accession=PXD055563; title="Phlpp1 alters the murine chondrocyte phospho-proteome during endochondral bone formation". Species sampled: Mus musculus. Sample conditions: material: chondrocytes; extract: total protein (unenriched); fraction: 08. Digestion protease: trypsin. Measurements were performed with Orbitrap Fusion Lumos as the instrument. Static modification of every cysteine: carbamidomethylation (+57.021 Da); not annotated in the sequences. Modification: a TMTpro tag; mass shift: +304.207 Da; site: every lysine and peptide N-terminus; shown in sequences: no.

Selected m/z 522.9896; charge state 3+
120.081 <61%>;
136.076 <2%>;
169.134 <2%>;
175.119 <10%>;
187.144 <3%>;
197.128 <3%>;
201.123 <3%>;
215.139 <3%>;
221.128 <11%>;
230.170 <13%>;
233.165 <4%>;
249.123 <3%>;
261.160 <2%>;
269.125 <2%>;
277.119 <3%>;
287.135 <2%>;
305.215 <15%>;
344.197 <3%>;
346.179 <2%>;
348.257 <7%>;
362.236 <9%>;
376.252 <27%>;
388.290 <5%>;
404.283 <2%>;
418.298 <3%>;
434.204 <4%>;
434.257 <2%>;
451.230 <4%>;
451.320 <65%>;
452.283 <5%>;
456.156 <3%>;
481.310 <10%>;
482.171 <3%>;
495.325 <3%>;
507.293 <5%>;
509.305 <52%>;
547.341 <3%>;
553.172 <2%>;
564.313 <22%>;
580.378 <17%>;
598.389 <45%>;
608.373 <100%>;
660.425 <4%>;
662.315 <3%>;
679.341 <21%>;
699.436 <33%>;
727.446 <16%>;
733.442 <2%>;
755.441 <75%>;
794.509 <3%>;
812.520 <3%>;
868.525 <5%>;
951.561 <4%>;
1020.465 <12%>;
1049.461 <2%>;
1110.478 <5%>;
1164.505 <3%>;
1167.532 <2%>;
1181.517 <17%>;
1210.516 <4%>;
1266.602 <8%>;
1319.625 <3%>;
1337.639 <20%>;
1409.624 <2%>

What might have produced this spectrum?
1. GFVFITFK, confident

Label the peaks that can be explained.
- y1 +K, 451.32
- y2 +F, 598.39
- y3 +T, 699.44
- y4 +I, 812.52
- b1 +G, 362.24
- b2 +F, 509.31
- b3 +V, 608.37
- b4 +F, 755.44
- b5 +I, 868.53
- y4-H2O, 794.51
- b6-H2O, 951.56
- a2, 481.31
- a3, 580.38
- a4, 727.45
- internal IT-CO, 187.14
- internal IT-H2O, 197.13
- internal IT, 215.14
- internal TF-CO, 221.13
- internal FI-CO, 233.17
- internal TF, 249.12
- internal FI, 261.16
- internal FVFI, 507.29
- immonium F, 120.08
- whole tag, 305.22

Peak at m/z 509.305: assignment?
m/z 509.305 is labelled b2, which refers to the first 2 residues (GF), charge 1+.